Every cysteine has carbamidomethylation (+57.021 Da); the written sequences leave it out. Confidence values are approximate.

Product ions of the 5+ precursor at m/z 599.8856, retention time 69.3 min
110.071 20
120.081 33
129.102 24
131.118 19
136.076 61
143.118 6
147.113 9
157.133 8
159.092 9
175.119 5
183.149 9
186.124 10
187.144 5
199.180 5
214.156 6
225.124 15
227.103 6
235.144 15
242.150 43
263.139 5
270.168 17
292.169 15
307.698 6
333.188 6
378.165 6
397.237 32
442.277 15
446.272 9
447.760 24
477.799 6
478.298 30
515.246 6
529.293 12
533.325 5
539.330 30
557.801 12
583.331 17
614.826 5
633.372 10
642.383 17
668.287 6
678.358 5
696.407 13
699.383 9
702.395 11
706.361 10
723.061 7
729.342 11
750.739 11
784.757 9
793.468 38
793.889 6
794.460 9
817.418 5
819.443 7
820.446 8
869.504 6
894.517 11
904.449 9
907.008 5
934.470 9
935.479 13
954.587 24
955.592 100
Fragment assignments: 120.081: Imm-F, 136.076: Imm-Y, 175.119: y1, 270.168: y5^2+, 442.277: y4, 515.246: b6, 539.330: y5, 702.395: y6, 729.342: b8, 817.418: y7, 904.449: y8
Possible identities:
1. SGDAAIVDMVPGKPMCVESFSDYPPLGR (90%)
Modifications: only the fixed ones
Calculated mass: 2994.3926 Da
Precursor mass error: -0.3 ppm
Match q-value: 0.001
Precursor neutral mass: 2994.392 Da
Residues whose order the peaks leave open: S1-I6, V7-D8, M9-F20, P25-G27
Likely also present: LGKTEIVQLLLQHMAHPDAATTNGYTPLHISAR/6 at m/z 600.32, with 333.188: y3, 446.272: y4, 583.331: y5, 642.383: b6, 793.468: y7, 869.504: b8, 894.517: y8

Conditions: Species listed for the study: Homo sapiens and Mus musculus. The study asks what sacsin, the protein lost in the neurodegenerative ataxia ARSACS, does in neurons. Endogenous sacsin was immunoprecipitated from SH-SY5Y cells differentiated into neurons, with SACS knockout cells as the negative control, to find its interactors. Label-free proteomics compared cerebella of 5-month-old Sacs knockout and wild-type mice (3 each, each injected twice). Conditions of this sample: strain: C57BL/6; material: cerebellum; genotype: wild type; extract: whole tissue lysate (8 M urea); method: Orbitrap Exploris 480. The digesting enzyme was trypsin. The peptide ions were fragmented by HCD.